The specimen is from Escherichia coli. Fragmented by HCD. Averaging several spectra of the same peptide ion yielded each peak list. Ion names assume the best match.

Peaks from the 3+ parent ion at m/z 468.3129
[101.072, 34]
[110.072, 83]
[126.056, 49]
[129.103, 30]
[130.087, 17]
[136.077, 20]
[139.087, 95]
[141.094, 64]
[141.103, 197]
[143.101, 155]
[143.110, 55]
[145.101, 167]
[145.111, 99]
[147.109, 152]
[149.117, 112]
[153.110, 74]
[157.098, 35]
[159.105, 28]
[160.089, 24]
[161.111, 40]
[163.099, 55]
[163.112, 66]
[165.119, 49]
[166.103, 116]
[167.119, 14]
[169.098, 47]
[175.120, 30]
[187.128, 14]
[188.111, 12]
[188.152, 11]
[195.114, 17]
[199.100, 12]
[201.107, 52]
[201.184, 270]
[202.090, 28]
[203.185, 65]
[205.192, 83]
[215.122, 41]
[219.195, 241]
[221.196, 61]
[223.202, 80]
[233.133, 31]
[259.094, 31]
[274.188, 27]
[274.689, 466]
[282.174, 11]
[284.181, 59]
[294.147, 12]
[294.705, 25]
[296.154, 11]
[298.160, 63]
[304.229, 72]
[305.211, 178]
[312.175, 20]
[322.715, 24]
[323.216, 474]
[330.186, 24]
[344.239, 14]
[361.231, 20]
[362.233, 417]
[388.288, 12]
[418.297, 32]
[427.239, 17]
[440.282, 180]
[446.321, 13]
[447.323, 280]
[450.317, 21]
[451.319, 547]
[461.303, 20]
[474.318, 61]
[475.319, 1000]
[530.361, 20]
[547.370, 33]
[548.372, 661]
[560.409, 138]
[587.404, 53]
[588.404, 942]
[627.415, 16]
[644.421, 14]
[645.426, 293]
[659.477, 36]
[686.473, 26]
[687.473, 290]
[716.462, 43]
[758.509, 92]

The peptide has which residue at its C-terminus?
Lysine (K)

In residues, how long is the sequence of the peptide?
Its length is 8 residues.

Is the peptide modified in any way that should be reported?
Yes; an iTRAQ 8-plex tag on the N-terminus and an iTRAQ 8-plex tag on K8.

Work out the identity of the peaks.
  141.10 int(AP-CO)
  167.12 int(PP-CO)
  169.10 int(AP)
  195.11 int(PP)
  274.69 y2++
  305.21 cleaved tag
  323.22 y3++
  362.23 b1
  447.32 a2
  451.32 y1
  475.32 b2
  530.36 y2-H2O
  548.37 y2
  560.41 a3
  588.40 b3
  627.42 y3-H2O
  645.43 y3
  659.48 a4
  687.47 b4
  716.46 y4
  758.51 b5

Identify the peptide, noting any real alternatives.
1) [+304.2054]-GLIVAPPK[+304.2054] | 99%

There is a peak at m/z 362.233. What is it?
m/z 362.233 is due to b1, that is, the first residue (G), charge 1+.

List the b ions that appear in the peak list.
b1, b2, b3, b4 and b5.